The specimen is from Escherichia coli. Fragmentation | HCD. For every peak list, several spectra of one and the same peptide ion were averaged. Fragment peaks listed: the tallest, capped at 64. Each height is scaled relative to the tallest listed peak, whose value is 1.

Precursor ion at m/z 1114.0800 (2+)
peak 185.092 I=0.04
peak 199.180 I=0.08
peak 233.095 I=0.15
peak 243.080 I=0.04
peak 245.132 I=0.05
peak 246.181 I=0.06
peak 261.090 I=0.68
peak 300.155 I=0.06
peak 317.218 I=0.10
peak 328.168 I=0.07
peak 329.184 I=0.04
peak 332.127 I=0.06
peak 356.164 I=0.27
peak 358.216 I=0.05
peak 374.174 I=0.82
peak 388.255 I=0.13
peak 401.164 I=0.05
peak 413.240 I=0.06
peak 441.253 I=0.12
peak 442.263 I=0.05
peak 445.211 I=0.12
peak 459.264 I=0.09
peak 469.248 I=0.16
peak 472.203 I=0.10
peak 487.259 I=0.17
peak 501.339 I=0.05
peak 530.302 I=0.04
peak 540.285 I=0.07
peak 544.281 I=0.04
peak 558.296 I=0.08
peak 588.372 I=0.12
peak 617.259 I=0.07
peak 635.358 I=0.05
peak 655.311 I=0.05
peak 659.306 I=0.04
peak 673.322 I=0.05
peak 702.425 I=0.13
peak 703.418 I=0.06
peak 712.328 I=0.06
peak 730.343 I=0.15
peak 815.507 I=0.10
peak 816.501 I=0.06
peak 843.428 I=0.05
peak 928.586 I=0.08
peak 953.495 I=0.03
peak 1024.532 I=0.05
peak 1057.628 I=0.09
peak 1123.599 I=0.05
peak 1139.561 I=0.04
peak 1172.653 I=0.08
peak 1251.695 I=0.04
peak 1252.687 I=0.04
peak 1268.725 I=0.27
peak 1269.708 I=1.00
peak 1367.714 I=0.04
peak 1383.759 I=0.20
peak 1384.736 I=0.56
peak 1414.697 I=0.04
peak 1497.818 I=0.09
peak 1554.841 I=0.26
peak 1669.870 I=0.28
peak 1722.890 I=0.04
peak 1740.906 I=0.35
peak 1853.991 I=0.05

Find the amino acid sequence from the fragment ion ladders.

Neutral precursor mass: 2226.145 Da, from m/z 1114.0800 at charge 2+.

The y ions, taken from the C-terminus, build up from water plus a proton (19.018):
y2 246.181: +227.163 = a gap that fits K + V (order open)
y3 317.218: +71.037 = A
y4 388.255: +71.037 = A
y5 501.339: +113.084 = L/I
y6 588.372: +87.033 = S
y8 815.507: +227.135 = a gap that fits A + R, or L/I + N, or Q + V (order open)
y9 928.586: +113.079 = L/I
y10 1057.628: +129.042 = E
y11 1172.653: +115.025 = possibly D
y12 1269.708: +97.055 = P
y13 1384.736: +115.028 = D
y14 1497.818: +113.082 = L/I
y15 1554.841: +57.023 = G
y16 1669.870: +115.029 = D
y17 1740.906: +71.036 = A
y18 1853.991: +113.085 = L/I
Difference between MH+ and the last y ion: 373.16 = an unassigned stretch

Reading from the N-terminal end, the b series starts at a proton (1.007):
b2 261.090: +260.083 = a gap that fits E + M (order open)
b3 374.174: +113.084 = L/I
b4 487.259: +113.085 = L/I
b5 558.296: +71.037 = A
b6 673.322: +115.026 = D
b7 730.343: +57.021 = G
b8 843.428: +113.085 = L/I

These singly charged ions give only part of the sequence: [260.083]LLADGLDP[115.025]EL[227.135]SLAA[227.163]. Leu and Ile weigh the same, so both are written L.

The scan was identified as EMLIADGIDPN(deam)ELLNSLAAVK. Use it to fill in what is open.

The gap of 260.083 is EM, calculated 260.083.
The gap of 115.025 is N(deam), calculated 115.027.
The gap of 227.135 is LN, calculated 227.127.
The gap of 227.163 is VK, calculated 227.163.
Calculated mass 2226.145 Da; observed 2226.145 Da.

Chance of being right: 0.99
Annotation: y2+ at 246.181 | y3+ at 317.218 | y4+ at 388.255 | y5+ at 501.339 | y6+ at 588.372 | y8+ at 815.507 | y9+ at 928.586 | y10+ at 1057.628 | y11+ at 1172.653 | y12+ at 1269.708 | y12++ at 635.358 | y13+ at 1384.736 | y14+ at 1497.818 | y15+ at 1554.841 | y16+ at 1669.870 | y17+ at 1740.906 | y18+ at 1853.991 | b2+ at 261.090 | b3+ at 374.174 | b4+ at 487.259 | b5+ at 558.296 | b6+ at 673.322 | b7+ at 730.343 | b8+ at 843.428 | y12-H2O+ at 1251.695 | y12-NH3+ at 1252.687 | y13-NH3+ at 1367.714 | y17-H2O+ at 1722.890 | b2-H2O+ at 243.080 | b3-H2O+ at 356.164 | b4-H2O+ at 469.248 | b5-H2O+ at 540.285 | b6-H2O+ at 655.311 | b7-H2O+ at 712.328 | a2+ at 233.095 | a4+ at 459.264 | a5+ at 530.302 | internal ML at 245.132 | internal IAD at 300.155 | internal MLI at 358.216 | internal DGID at 401.164 | internal LIAD at 413.240 | y8+ 13C at 816.501